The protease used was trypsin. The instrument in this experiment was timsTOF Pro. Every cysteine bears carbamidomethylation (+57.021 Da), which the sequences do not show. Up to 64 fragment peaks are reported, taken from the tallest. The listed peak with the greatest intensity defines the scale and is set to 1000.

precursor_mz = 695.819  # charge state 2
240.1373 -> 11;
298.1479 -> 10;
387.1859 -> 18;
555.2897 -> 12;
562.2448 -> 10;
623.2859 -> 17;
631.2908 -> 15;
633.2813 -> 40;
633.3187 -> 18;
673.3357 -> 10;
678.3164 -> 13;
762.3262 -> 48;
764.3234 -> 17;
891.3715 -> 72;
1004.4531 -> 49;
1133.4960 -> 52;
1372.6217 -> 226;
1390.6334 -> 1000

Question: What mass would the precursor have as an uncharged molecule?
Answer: Applying (m/z − 1.00728) × 2 yields 1389.623 Da.

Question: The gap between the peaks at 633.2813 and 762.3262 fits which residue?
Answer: They sit 129.0449 apart, and that matches glutamate (E) (residue mass 129.0426).

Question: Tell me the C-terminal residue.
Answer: Residue: arginine (R).

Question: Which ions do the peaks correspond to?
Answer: precursor (1390.6334), y7 (891.3715), y9 (1133.4960), y8 (1004.4531), y6 (762.3262), y5 (633.2813), b3 (387.1859), y10++ (631.2908), b2-H2O (240.1373), y4 (562.2448)

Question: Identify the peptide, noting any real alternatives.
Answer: EKELEEAEEER
Assignment confidence: 99%

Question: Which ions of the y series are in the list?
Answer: y4, y5, y6, y7, y8, y9 and y10.